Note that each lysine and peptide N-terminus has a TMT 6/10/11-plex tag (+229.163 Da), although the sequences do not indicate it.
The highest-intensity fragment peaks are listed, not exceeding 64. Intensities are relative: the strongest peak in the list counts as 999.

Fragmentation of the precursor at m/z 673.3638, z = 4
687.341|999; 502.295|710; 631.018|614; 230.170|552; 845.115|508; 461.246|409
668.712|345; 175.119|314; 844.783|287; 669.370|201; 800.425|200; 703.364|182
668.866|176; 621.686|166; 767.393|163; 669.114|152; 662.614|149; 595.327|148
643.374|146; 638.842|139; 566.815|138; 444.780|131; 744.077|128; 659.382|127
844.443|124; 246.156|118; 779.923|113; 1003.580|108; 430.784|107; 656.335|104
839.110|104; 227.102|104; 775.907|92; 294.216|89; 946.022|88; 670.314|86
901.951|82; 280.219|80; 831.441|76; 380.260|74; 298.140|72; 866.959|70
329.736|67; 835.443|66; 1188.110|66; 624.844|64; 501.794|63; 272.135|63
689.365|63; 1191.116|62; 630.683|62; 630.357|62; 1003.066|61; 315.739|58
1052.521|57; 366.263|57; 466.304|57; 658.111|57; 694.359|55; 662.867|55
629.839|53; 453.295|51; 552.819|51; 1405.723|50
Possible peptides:
1. KATEDEGSEQKIPEATNR, 99%
Mods: only the fixed ones
Calculated monoisotopic mass: 2689.4491 Da
Precursor mass error: -8.5 ppm
Backbone bonds with an ion: 14 of 17
Observed mass: 2689.426 Da
Order not shown by the fragments: P13-E14, A15-N17
Explained peaks: {"175.119": "y1+", "227.102": "internal PE", "230.170": "whole tag", "272.135": "y2-NH3+", "294.216": "b1++", "298.140": "internal PEA", "329.736": "b2++", "380.260": "b3++", "444.780": "b4++", "461.246": "y4+", "502.295": "b5++", "566.815": "b6++", "595.327": "b7++", "629.839": "b8-H2O++", "631.018": "b11+++", "638.842": "b8++", "643.374": "y9++", "668.712": "b12+++", "668.866": "precursor-H2O++++", "669.114": "precursor-NH3++++", "669.370": "precursor-NH3++++ iso1", "670.314": "y6-NH3+", "687.341": "y6+", "694.359": "b9-H2O++", "703.364": "b9++", "744.077": "b14+++", "767.393": "b10++", "779.923": "y12++", "800.425": "y7+", "835.443": "y13-H2O++", "844.443": "y13++", "901.951": "y14++", "946.022": "b11++", "1003.580": "b5+", "1052.521": "y17++", "1405.723": "b9+"}

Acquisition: The sample was taken from Equus caballus. The study asks which muscle proteins and pathways underlie susceptibility to recurrent exertional rhabdomyolysis in Thoroughbred racehorses. Gluteus medius biopsies from race-trained mares taken after exercise were compared between healthy controls and RER-susceptible horses (between episodes) by TMT-labelled quantitative proteomics; dantrolene-treated susceptible horses were studied by RNA-seq. The single deposited run is a merged TMT11 multiplex containing all samples. Conditions of this sample: strain: Thoroughbred; material: gluteus medius muscle; mixed groups: 5 RER-susceptible and 5 control horses in one TMT11 multiplex. Peptides were produced with trypsin as the protease. Instrument = Q Exactive HF.